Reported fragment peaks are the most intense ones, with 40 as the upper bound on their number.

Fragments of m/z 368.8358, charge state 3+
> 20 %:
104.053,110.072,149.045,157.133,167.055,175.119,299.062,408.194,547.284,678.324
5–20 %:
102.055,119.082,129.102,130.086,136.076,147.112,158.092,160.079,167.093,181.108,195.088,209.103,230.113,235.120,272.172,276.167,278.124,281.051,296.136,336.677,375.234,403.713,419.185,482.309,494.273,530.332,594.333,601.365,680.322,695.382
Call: MTGHMGDVTR, probability 99%
Modified residues: none
Calculated mass: 1103.4852 Da
Bond coverage: 6 of 9
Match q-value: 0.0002
Precursor neutral mass: 1103.486 Da
Order taken from the database: M1-G3, G6-D7
What each peak is:
104.053  Imm-M
110.072  Imm-H
158.092  y1-NH3
175.119  y1
276.167  y2
278.124  TGH-H2O internal
296.136  TGH internal
375.234  y3
408.194  y7^2
547.284  y5
678.324  y6

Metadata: For digestion, trypsin was used. MS/MS on Q Exactive HF, fragmentation by HCD.